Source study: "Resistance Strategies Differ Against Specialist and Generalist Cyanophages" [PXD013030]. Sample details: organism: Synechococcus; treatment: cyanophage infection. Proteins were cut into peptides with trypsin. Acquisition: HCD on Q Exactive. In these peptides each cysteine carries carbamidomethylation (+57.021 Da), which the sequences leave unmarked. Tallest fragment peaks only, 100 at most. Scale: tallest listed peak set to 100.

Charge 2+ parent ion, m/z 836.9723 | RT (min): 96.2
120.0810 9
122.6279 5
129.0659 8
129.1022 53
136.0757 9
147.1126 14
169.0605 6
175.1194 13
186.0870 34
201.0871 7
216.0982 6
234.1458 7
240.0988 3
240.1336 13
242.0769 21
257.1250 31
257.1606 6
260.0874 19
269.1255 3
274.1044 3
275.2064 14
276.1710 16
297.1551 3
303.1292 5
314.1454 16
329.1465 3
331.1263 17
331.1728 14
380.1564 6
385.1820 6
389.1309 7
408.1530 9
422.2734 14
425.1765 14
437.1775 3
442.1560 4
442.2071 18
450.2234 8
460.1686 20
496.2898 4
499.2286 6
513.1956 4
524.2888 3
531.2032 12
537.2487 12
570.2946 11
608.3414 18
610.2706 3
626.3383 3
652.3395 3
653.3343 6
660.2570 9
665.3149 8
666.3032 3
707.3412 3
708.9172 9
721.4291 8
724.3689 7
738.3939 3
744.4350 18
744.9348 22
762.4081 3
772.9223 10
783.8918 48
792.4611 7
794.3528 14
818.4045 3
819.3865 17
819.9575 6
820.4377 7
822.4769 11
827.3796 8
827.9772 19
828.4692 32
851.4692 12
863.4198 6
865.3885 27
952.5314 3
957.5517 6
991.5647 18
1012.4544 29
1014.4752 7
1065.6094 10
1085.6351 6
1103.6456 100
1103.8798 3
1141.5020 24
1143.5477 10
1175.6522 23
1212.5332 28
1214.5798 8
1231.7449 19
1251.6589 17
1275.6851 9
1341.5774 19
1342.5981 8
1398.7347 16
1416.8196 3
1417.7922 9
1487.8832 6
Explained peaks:
147.11  y1
275.21  y2
422.27  y3
608.34  y5
721.43  y6
822.48  y7
1103.65  y10
1231.74  y11
1416.82  y13
708.92  y13^2
1487.88  y14
744.44  y14^2
186.09  b2
257.13  b3
314.15  b4
442.21  b5
570.29  b6
738.39  b8
851.47  b9
952.53  b10
1065.61  b11
1251.66  b13
626.34  b13^2
1398.73  b14
129.10  y1-H2O
1085.64  y10-H2O
169.06  b2-NH3
240.10  b3-NH3
425.18  b5-NH3
827.98  precursor-H2O^2
828.47  precursor-NH3^2
385.18  QAGQ internal
120.08  immonium F
744.93  y14^2 iso1
Top candidate: GQAGQKPALTIGEFKK - almost certain
Modifications: none
Elemental formula: C75H125N21O22
Calculated mass: 1671.9308 Da
Intensity explained: 46%
Backbone bonds with an ion: 12 of 15
Neutral mass: 1671.930 Da
Residues whose order the peaks leave open: G1-Q2, P7-A8, G12-E13